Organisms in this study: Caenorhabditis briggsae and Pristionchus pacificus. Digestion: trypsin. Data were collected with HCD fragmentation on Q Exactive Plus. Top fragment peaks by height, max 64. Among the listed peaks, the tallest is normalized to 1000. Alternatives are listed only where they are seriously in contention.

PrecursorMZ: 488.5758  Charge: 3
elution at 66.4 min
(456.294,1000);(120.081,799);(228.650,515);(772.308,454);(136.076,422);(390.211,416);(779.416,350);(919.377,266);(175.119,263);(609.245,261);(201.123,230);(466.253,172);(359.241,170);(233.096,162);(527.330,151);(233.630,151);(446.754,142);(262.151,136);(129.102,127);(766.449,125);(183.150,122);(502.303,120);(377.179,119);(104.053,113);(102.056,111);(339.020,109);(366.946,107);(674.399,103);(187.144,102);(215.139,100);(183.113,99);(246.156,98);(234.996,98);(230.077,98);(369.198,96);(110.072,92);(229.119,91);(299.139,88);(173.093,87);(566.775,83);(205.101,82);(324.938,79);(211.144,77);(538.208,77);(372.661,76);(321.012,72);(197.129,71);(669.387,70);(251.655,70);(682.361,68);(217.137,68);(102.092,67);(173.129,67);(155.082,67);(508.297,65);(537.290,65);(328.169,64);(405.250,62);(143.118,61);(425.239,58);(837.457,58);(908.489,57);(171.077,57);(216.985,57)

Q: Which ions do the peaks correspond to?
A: a1 = 102.056, imm M = 104.053, imm H = 110.072, imm F = 120.081, imm Y = 136.076, a2 = 173.093, y1 = 175.119, int PL-CO = 183.150, int PL = 211.144, y4++ = 228.650, y2 = 246.156, y3 = 359.241, y4 = 456.294, y5 = 527.330, b5-H2O = 538.208, b6-H2O = 609.245, y6 = 674.399, b7-H2O = 772.308, y7 = 837.457, b8-H2O = 919.377

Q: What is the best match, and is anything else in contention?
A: EAMSHAYFAPLAR
Estimated confidence: 99%